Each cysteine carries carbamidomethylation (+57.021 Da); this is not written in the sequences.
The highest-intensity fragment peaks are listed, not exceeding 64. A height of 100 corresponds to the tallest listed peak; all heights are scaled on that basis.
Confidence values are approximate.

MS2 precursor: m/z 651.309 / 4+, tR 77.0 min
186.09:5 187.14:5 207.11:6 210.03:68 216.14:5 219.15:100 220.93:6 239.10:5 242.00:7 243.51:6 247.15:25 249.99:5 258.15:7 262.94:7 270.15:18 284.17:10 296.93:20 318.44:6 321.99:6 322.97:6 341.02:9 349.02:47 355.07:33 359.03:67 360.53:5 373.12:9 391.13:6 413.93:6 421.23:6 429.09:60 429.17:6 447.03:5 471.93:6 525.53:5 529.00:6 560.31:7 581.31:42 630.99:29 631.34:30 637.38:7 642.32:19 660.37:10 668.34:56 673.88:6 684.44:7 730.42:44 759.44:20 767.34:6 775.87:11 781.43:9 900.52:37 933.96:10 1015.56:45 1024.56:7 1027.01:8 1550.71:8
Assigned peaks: 207.11: y3^2, 219.15: a2, 247.15: b2, 284.17: y2, 391.13: internal GDMS, 581.31: y5, 668.34: y6, 767.34: y15-17^2, 775.87: y15^2, 781.43: y7, 933.96: y18^2, 1027.01: y20^2, 1550.71: y15
Suggested sequence: FVGDMSVTSKPAGAEDDNLSPAEHK
Chance of being right: 90%
Lower-ranked matches: none in contention
PTMs: none
Formula: C110H172N30O41S
Calculated mass: 2601.2017 Da
Share of listed intensity explained: 29%
Bond coverage: 9 of 24
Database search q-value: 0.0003
Observed mass: 2601.207 Da
Likely co-fragmented peptide: SSIDGLVAGQVEK (2+), giving 560.31: y5, 730.42: y7, 900.52: y9, 1015.56: y10

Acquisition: The protease used was trypsin. Spectra were acquired on Q Exactive.